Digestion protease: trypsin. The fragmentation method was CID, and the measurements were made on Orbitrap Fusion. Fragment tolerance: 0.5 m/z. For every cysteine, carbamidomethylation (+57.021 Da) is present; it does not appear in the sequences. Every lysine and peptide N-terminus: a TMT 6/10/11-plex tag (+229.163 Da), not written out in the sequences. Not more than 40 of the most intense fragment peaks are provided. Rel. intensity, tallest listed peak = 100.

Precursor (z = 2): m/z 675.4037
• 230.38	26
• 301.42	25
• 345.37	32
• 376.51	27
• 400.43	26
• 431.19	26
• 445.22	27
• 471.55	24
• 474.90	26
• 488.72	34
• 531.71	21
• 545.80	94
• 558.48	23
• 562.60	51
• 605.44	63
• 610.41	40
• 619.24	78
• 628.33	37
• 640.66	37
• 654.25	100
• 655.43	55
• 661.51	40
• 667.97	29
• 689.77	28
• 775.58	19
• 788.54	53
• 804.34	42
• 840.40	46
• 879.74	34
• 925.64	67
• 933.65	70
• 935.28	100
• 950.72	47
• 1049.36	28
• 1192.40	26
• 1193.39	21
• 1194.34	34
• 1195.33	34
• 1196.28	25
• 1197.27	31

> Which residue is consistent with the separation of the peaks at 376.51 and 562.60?
Subtraction gives 186.09, which matches the residue mass of tryptophan (W) (186.08).

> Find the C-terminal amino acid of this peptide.
The residue is lysine (K).

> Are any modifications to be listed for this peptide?
None.

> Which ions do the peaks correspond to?
376.51 y1
562.60 y2
661.51 y3
879.74 y5
950.72 y6
301.42 b1
400.43 b2
471.55 b3
558.48 b4
689.77 b5
788.54 b6
775.58 y4-NH3

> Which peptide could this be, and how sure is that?
AVASMVWK - confident

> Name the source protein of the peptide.
Mitochondrial intermediate peptidase (MIPEP, Q99797), residues 640 to 647.

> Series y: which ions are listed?
y1, y2, y3, y5 and y6.

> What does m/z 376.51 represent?
m/z 376.51 is assigned as y1, that is, the last residue (K), charge 1+.